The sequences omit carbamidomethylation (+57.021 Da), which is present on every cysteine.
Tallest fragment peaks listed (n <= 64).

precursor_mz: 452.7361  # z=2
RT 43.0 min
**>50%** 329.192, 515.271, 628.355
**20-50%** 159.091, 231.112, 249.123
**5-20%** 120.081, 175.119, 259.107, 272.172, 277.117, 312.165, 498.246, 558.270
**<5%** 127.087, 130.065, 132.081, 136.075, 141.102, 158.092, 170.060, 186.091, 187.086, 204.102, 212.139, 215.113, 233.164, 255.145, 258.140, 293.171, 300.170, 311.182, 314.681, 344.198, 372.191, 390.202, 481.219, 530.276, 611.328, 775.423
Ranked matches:
1. Q(deam)FLWGPR, 0.99
Mass error: -2.9 ppm; Cleavages seen: 6 of 6; Precursor neutral mass: 903.458 Da
Explained peaks:
m/z 175.12: y1
m/z 272.17: y2
m/z 329.19: y3
m/z 515.27: y4
m/z 258.14: y4++
m/z 628.36: y5
m/z 314.68: y5++
m/z 775.42: y6
m/z 277.12: b2
m/z 390.20: b3
m/z 158.09: y1-NH3
m/z 255.15: y2-NH3
m/z 311.18: y3-H2O
m/z 312.17: y3-NH3
m/z 498.25: y4-NH3
m/z 611.33: y5-NH3
m/z 259.11: b2-H2O
m/z 372.19: b3-H2O
m/z 558.27: b4-H2O
m/z 249.12: a2
m/z 300.17: LW internal
m/z 120.08: Imm-F
m/z 159.09: Imm-W

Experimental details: The biological material was derived from Homo sapiens. The peptide ions were fragmented by HCD.